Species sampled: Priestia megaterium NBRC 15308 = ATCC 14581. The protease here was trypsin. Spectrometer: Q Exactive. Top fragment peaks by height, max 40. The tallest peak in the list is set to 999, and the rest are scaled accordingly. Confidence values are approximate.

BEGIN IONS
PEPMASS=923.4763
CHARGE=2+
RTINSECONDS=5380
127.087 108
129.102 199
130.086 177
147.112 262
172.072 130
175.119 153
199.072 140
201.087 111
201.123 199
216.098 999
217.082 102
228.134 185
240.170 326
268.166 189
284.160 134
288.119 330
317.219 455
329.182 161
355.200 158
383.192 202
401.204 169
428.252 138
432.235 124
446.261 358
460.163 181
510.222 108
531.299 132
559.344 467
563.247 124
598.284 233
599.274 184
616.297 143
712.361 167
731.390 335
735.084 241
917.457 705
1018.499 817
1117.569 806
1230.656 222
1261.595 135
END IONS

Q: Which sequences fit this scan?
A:
* TNLSEAIVTGEGDIEGIK 0.99

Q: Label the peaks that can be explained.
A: 129.102 = y1-H2O; 130.086 = y1-NH3; 147.112 = y1; 199.072 = b2-NH3; 201.087 = internal EA; 201.123 = internal LS; 216.098 = b2; 217.082 = internal SE; 228.134 = internal NL; 288.119 = internal SEA; 317.219 = y3; 329.182 = b3; 401.204 = internal LSEA; 428.252 = y4-H2O; 446.261 = y4; 559.344 = y5; 598.284 = b6-H2O; 616.297 = b6; 731.390 = y7; 917.457 = y9; 1018.499 = y10; 1117.569 = y11; 1230.656 = y12

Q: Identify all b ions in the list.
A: b2, b3 and b6.

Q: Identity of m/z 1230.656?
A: m/z 1230.656 is due to y12, that is, the last 12 residues (IVTGEGDIEGIK), charge 1+.

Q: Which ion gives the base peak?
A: The signal at m/z 216.098 is annotated b2: the first 2 residues (TN), charge 1+.